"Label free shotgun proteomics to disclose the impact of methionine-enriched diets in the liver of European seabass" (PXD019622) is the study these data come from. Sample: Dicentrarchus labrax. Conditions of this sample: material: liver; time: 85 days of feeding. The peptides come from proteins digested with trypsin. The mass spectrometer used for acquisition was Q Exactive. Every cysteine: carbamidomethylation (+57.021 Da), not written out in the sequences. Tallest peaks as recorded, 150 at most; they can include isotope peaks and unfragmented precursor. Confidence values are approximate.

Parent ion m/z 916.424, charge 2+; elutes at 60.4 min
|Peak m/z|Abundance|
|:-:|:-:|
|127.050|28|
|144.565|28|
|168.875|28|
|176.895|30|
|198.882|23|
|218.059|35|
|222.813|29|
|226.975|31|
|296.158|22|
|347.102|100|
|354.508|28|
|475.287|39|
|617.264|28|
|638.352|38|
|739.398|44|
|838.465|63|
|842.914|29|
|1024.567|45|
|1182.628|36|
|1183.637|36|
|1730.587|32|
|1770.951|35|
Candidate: CGETSDSASVVTYSQLK (0.99)
Chemical formula: C75H122N20O31S | Explained intensity: 54% | Backbone bonds with an ion: 8 of 16 | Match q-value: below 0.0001 | Source protein: Thiosulfate sulfurtransferase KAT (KAT, E6ZIT9) | Precursor neutral mass: 1830.833 Da | Order taken from the database: C1-G2, T4-D6, S7-A8, S9-V10, S14-K17
Fragment matches:
mz,ion
475.29,y4
638.35,y5
739.40,y6
838.47,y7
1024.57,y9
1182.63,y11
218.06,b2
347.10,b3
1183.64,y11 M+1